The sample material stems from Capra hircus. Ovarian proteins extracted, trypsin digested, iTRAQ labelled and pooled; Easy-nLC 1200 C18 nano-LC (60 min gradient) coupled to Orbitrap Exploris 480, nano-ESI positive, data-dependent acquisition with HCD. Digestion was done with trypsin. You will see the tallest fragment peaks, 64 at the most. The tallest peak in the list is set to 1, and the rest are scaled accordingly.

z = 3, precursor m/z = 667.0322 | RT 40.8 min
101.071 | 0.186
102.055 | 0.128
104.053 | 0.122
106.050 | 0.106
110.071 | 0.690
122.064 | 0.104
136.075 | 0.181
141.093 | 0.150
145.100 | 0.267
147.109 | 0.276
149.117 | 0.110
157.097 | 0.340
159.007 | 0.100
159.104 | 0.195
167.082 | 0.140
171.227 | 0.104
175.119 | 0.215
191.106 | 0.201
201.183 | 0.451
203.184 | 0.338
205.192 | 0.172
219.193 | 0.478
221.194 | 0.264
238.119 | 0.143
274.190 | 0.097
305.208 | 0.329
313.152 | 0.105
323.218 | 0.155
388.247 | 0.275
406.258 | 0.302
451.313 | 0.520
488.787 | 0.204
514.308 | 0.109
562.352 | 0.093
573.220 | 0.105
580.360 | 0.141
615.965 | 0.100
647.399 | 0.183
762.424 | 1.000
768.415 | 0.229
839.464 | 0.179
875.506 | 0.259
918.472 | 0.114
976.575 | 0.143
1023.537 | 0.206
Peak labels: 451.313 -> y1; 580.360 -> y2; 768.415 -> y4; 839.464 -> y5; 1023.537 -> y7; 406.258 -> b1; 647.399 -> b3; 762.424 -> b4; 875.506 -> b5; 562.352 -> y2-H2O; 101.071 -> imm Q; 102.055 -> imm E; 104.053 -> imm M; 305.208 -> intact tag
Assignment: (+304.21)-TLQDLTPSAGMEK(+304.21) (confidence 0.99)
Chemical formula: C72[13C]14H147N21[15N]2O28S
Calculated monoisotopic mass: 1998.0917 Da
Precursor mass error: -8.5 ppm
Bonds covered: 9 of 12
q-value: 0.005
Peptide ends: one end was not made by the enzyme